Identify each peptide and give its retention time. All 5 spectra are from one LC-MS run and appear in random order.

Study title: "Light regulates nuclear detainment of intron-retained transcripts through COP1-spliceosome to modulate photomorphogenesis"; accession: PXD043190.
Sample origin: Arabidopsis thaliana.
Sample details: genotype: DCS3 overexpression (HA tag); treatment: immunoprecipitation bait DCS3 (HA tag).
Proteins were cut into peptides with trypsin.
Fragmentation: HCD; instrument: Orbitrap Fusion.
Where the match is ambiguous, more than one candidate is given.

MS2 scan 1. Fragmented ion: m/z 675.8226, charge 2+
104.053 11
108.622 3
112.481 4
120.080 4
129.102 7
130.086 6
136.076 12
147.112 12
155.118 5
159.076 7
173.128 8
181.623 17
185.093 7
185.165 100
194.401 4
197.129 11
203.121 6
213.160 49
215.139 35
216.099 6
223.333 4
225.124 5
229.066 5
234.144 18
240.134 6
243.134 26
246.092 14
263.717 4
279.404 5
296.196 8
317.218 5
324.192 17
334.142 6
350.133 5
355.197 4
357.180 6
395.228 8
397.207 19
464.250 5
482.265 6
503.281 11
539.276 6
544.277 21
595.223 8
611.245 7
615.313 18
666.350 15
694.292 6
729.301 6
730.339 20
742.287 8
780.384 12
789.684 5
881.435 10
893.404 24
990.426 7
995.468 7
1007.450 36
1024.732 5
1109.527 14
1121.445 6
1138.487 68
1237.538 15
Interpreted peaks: 147.112 = y1, 234.144 = y2, 397.207 = y3, 544.277 = y4, 615.313 = y5, 730.339 = y6, 893.404 = y7, 1007.450 = y8, 1138.487 = y9, 213.160 = b2, 129.102 = y1-18, 130.086 = y1-17, 990.426 = y8-17, 185.165 = a2, 246.092 = internal-MN, 334.142 = internal-DAF, 350.133 = internal-YDA, 104.053 = imm(M), 120.080 = imm(F), 136.076 = imm(Y)
Sequence: IVMNYDAFYSK
Estimated probability: 99%
Alternatives: none in contention
Recorded at 76.5 min

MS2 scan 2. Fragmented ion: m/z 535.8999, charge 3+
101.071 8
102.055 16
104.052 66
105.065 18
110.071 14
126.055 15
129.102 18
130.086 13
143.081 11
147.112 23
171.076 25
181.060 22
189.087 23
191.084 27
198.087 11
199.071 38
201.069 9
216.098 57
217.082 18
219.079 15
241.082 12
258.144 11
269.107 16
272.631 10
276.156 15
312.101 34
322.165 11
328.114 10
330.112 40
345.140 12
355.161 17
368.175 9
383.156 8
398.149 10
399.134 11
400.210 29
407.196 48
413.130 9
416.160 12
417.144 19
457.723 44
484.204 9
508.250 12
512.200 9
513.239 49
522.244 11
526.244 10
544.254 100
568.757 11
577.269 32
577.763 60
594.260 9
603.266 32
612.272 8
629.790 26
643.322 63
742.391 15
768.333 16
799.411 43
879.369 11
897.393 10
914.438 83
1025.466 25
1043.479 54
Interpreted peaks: 147.112 = y1, 276.156 = y2, 407.196 = y3, 544.254 = y4, 272.631 = y4^2+, 643.322 = y5, 322.165 = y5^2+, 742.391 = y6, 799.411 = y7, 400.210 = y7^2+, 914.438 = y8, 457.723 = y8^2+, 1043.479 = y9, 522.244 = y9^2+, 629.790 = y11^2+, 217.082 = b2, 129.102 = y1-18, 130.086 = y1-17, 258.144 = y2-18, 526.244 = y4-18, 1025.466 = y9-18, 513.239 = y9-18^2+, 577.269 = y10-18^2+, 577.763 = y10-17^2+, 199.071 = b2-18, 330.112 = b3-18, 417.144 = b4-18, 102.055 = a1, 189.087 = a2, 191.084 = internal-SM-28, 198.087 = internal-SQ-18, 201.069 = internal-SM-18, 216.098 = internal-SQ, 219.079 = internal-SM, 269.107 = internal-HM, 345.140 = internal-SQE, 368.175 = internal-VHM, 398.149 = internal-HME, 101.071 = imm(Q), 104.052 = imm(M), 110.071 = imm(H)
Sequence: ESMSQEN[Deamidated]GVVHMEK
Estimated probability: 99%
Alternatives: none in contention
Recorded at 33.3 min

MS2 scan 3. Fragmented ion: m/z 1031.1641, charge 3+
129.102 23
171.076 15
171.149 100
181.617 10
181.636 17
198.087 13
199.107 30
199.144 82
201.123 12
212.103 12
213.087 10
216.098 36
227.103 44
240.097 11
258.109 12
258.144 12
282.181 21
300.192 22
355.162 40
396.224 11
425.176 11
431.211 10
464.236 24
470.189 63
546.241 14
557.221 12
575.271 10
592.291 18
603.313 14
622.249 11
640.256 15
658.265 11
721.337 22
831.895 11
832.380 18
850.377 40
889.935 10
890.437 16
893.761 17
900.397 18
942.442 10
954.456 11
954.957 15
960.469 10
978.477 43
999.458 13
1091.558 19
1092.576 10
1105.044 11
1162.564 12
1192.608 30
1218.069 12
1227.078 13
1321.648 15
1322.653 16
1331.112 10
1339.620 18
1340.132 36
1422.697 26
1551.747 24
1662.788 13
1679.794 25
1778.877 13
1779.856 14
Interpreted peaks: 464.236 = y4, 592.291 = y5, 721.337 = y6, 850.377 = y7, 978.477 = y8, 1091.558 = y9, 1192.608 = y10, 1321.648 = y11, 1422.697 = y12, 1551.747 = y13, 1679.794 = y14, 1778.877 = y15, 889.935 = y15^2+, 954.456 = y16^2+, 1105.044 = y19^2+, 1162.564 = y20^2+, 1339.620 = y23^2+, 199.144 = b2, 300.192 = b3, 129.102 = y1-18, 258.144 = y2-18, 575.271 = y5-17, 832.380 = y7-18, 960.469 = y8-18, 1662.788 = y14-17, 831.895 = y14-17^2+, 1218.069 = y21-17^2+, 1331.112 = y23-17^2+, 282.181 = b3-18, 396.224 = b4-18, 171.149 = a2, 198.087 = internal-TN-18, 199.107 = internal-PE-28, 201.123 = internal-VT, 212.103 = internal-NP, 216.098 = internal-TN, 227.103 = internal-PE, 240.097 = internal-EQ-18, 258.109 = internal-EQ, 355.162 = internal-PEQ, 431.211 = internal-STLE, 470.189 = internal-PEQD, 557.221 = internal-PEQDS, 658.265 = internal-PEQDST, 890.437 = y15^2+ iso1, 954.957 = y16^2+ iso1, 1322.653 = y11 iso1, 1340.132 = y23^2+ iso1
Sequence: VVTNPEQDSTLEVQETETLKEEQSTEK
Estimated probability: 99%
Alternatives: none in contention
Recorded at 67.3 min

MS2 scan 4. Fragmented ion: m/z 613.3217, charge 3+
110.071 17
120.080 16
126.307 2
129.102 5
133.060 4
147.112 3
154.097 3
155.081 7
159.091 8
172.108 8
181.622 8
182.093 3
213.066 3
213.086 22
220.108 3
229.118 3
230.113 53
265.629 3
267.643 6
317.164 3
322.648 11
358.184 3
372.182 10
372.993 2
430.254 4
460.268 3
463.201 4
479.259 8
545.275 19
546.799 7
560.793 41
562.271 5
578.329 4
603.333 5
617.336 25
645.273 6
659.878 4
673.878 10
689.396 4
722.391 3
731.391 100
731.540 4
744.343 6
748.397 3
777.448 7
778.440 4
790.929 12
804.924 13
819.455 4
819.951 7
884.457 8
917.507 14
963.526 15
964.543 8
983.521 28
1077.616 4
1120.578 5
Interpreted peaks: 133.060 = y1, 230.113 = y2, 317.164 = b3, 545.275 = b5, 884.457 = b8, 983.521 = b9, 1120.578 = b10, 560.793 = b10^2+, 617.336 = b11^2+, 673.878 = b12^2+, 731.391 = b13^2+, 804.924 = b14^2+, 213.086 = y2-17, 722.391 = b13-18^2+, 229.118 = internal-LD, 479.259 = internal-LEVH, 689.396 = internal-PLEVHL, 110.071 = imm(H), 120.080 = imm(F)
Sequence: KGMLDPLEVHLLDFPN
Estimated probability: 99%
Alternatives: none in contention
Recorded at 110.1 min

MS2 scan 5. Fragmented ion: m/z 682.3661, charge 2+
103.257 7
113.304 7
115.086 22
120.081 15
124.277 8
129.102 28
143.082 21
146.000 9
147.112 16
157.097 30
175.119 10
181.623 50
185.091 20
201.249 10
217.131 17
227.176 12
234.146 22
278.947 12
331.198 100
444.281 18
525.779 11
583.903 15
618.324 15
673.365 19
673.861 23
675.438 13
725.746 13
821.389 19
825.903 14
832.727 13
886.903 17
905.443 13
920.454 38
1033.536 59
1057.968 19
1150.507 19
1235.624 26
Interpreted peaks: 147.112 = y1, 234.146 = y2, 331.198 = y3, 444.281 = y4, 1235.624 = y11, 618.324 = y11^2+, 821.389 = b7, 920.454 = b8, 1033.536 = b9, 129.102 = y1-18, 673.365 = prec-18^2+, 673.861 = prec-17^2+, 157.097 = internal-PS-28, 185.091 = internal-PS, 120.081 = imm(F)
Sequence: KPAFDDFVLPSK
Estimated probability: 99%
Alternatives: none in contention
Recorded at 89.9 min